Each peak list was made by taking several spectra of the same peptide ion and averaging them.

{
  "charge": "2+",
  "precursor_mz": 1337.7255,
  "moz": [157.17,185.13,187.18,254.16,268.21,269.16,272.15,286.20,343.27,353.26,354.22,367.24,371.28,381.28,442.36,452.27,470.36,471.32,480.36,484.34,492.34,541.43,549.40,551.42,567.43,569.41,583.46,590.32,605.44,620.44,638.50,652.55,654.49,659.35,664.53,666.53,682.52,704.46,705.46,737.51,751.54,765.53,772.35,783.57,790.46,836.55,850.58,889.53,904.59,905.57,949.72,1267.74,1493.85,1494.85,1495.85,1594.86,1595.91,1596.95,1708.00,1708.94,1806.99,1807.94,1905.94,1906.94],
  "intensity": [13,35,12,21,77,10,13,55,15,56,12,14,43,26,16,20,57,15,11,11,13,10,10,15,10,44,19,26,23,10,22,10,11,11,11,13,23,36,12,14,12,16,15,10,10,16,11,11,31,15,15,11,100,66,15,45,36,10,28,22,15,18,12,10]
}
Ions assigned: 492.34 -> y_4, 605.44 -> y_5 +L, 704.46 -> y_6 +V, 904.59 -> y_8 +SI, 1267.74 -> y_11 +TFD, 1493.85 -> y_13 +PE, 1594.86 -> y_14 +T, 1708.00 -> y_15 +L, 1806.99 -> y_16 +V, 1905.94 -> y_17 +V, 185.13 -> b_2 +LA, 286.20 -> b_3 +T, 583.46 -> b_6 +IPS, 268.21 -> b_3-H2O, 381.28 -> b_4-H2O, 652.55 -> b_7-H2O, 751.54 -> b_8-H2O, 850.58 -> b_9-H2O, 949.72 -> b_10-H2O, 157.17 -> a_2, 371.28 -> a_4, 705.46 -> y_6 13C, 905.57 -> y_8 13C, 1494.85 -> y_13 13C, 1595.91 -> y_14 13C, 1708.94 -> y_15 13C, 1807.94 -> y_16 13C, 1906.94 -> y_17 13C
Shortlist:
1) LATIPSSVVVLTPETFDSIVLDETK (prob. 98%)
Modifications: none | Molecular formula: C121H200N26O41 | Theoretical neutral mass: 2673.4364 Da | Explained intensity: 57% | Bonds covered: 13 of 24 | Order taken from the database: L1-A2, I4-S6, S7-V8, P13-E14, T15-D17, S18-I19, D22-K25

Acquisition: The origin of the sample is Zea mays. Note that fragmentation was by HCD. Fragment m/z values are accurate only to about 0.5.